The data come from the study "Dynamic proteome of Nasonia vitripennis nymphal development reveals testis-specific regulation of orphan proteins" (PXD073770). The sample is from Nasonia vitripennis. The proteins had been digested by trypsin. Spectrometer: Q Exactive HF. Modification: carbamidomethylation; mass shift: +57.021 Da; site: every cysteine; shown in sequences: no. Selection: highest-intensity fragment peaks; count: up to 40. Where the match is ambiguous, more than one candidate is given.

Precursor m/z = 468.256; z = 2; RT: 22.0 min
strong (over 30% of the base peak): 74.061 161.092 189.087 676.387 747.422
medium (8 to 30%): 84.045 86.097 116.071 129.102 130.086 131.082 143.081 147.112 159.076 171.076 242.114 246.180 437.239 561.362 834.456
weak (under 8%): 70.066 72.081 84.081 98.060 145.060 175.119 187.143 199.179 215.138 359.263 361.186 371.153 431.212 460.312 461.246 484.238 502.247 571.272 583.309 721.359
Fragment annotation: y1 at 147.112, y2 at 246.180, y3 at 359.263, y4 at 460.312, y5 at 561.362, y6 at 676.387, y7 at 747.422, y8 at 834.456, b2 at 189.087, y1-H2O at 129.102, y1-NH3 at 130.086, b2-H2O at 171.076, b3-H2O at 242.114, a1 at 74.061, a2 at 161.092, internal SA-CO at 131.082, internal SA at 159.076, internal TL-CO at 187.143, internal TL at 215.138, internal DTTL at 431.212, imm. V at 72.081, imm. K-NH3 at 84.081, imm. L/I at 86.097
Possible sequences:
#1 TSADTTLVK, very high, 99%
Modified residues: none | Formula: C39H70N10O16 | Monoisotopic mass: 934.4971 Da | Share of listed intensity explained: 79% | Bond coverage: 8 of 8 | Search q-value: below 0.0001 | Protein's organism: Nasonia vitripennis | Observed mass: 934.497 Da | Residues whose order the peaks leave open: none